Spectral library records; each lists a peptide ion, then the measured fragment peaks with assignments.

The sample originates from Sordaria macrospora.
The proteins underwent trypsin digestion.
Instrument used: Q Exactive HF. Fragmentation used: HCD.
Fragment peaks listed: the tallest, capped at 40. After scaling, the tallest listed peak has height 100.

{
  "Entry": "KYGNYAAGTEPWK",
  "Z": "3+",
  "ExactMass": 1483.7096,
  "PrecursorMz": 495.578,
  "peaks": [[110.072, 11], [119.050, 5], [120.081, 27], [125.071, 5], [129.103, 39, "y1-H2O"], [130.087, 18, "y1-NH3"], [136.076, 100, "imm(Y)"], [147.113, 21, "y1"], [159.093, 10, "imm(W)"], [175.120, 9], [199.181, 4], [201.087, 4], [203.104, 5, "internal TE-CO"], [227.104, 4, "internal EP"], [231.098, 5, "internal TE"], [255.145, 4], [256.146, 17, "internal PW-CO"], [284.140, 36, "internal PW"], [294.182, 5], [295.185, 11], [305.103, 5], [333.192, 18, "y2"], [335.136, 10, "internal YGN"], [401.182, 4], [418.209, 9], [430.246, 72, "y3"], [446.204, 24, "b4-NH3"], [463.230, 20, "b4"], [477.254, 17], [541.279, 10, "y4-H2O"], [581.273, 10], [598.299, 10, "a5"], [609.273, 21, "b5-NH3"], [626.295, 36, "b5"], [669.338, 9, "a6"], [680.305, 4, "b6-NH3"], [697.329, 10, "b6"], [717.359, 28, "y6"], [770.385, 5, "y7-H2O"], [788.399, 37, "y7"]]
}
Certainty: almost certain

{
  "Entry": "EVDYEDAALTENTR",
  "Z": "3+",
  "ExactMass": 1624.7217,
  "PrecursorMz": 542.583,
  "peaks": [[120.081, 5], [136.076, 58, "imm(Y)"], [138.092, 3], [156.103, 4], [157.134, 3], [158.094, 3, "y1-NH3"], [159.077, 4, "internal DA-CO"], [175.119, 13, "y1"], [183.113, 30], [187.072, 4, "internal DA"], [201.123, 21, "a2"], [203.102, 9, "internal TE-CO"], [211.108, 9, "b2-H2O"], [222.835, 6], [231.098, 4, "internal TE"], [251.103, 33, "internal DY-CO"], [259.141, 3, "y2-NH3"], [265.117, 4], [279.098, 5, "internal DY"], [305.111, 4], [316.114, 4, "internal EDA"], [326.134, 14, "b3-H2O"], [373.184, 5, "y3-NH3"], [390.211, 24, "y3"], [408.141, 12, "internal DYE"], [461.204, 5], [489.201, 5, "b4-H2O"], [501.240, 3, "y4-H2O"], [519.253, 31, "y4"], [576.276, 3], [594.207, 3], [602.292, 4, "y5-H2O"], [603.273, 3, "y5-NH3"], [620.302, 100, "y5"], [715.371, 9, "y6-H2O"], [733.387, 35, "y6"], [751.273, 4, "b6"], [786.413, 4, "y7-H2O"], [804.433, 16], [972.469, 3, "y9-H2O"]]
}
Certainty: almost certain